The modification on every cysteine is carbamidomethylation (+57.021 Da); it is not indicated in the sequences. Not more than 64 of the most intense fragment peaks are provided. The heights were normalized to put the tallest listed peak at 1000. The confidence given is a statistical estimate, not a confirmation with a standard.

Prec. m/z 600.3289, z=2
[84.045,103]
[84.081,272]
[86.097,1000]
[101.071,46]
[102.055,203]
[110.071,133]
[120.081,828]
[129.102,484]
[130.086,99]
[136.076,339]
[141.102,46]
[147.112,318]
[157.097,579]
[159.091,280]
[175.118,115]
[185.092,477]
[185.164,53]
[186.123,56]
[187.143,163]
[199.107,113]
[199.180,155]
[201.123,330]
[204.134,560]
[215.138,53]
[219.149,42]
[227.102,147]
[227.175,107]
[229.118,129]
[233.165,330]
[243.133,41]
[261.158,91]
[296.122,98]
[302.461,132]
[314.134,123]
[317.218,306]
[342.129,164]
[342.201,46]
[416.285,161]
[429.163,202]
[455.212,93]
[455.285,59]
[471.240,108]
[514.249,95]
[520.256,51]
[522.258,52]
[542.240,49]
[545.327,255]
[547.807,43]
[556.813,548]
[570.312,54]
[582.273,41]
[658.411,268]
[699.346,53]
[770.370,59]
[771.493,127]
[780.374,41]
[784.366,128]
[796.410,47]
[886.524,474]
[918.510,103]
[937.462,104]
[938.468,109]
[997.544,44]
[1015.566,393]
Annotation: 147.112 y(1) +K | 204.134 y(2) +G | 317.218 y(3) +I | 416.285 y(4) +V | 545.327 y(5) +E | 658.411 y(6) +I | 771.493 y(7) +L | 886.524 y(8) +D | 1015.566 y(9) +E | 556.813 y(10)++ +P | 185.092 b(2) +SP | 314.134 b(3) +E | 429.163 b(4) +D | 542.240 b(5) +L | 784.366 b(7) +IE | 129.102 y(1)-H2O | 130.086 y(1)-NH3 | 186.123 y(2)-H2O | 997.544 y(9)-H2O | 547.807 y(10)-H2O++ | 296.122 b(3)-H2O | 157.097 a(2) | 514.249 a(5) | 199.107 int(PE-CO) | 199.180 int(LI-CO) | 201.123 int(DL-CO) | 215.138 int(IE-CO) | 227.102 int(PE) | 227.175 int(LI) | 229.118 int(DL) | 243.133 int(IE) | 342.129 int(PED) | 342.201 int(DLI) | 455.212 int(PEDL) | 455.285 int(LIEV) | 84.045 imm(E-H2O) | 84.081 imm(K-NH3) | 86.097 imm(L/I) | 102.055 imm(E)
Proposed peptide: SPEDLIEVIGK
Chance of being right: 99%
Calculated mass: 1198.6445 Da; Error: -1.1 ppm; Share of listed intensity explained: 72%; Bond coverage: 10 of 10; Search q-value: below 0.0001; Species: Nasonia vitripennis; Order taken from the database: none

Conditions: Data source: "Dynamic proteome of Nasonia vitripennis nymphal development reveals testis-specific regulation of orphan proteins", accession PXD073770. The sample analysed here came from Nasonia vitripennis. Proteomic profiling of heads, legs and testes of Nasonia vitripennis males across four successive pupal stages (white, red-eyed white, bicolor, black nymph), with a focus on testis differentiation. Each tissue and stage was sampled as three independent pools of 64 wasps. The protein sample was treated with trypsin for digestion. The peptides were measured on Q Exactive HF.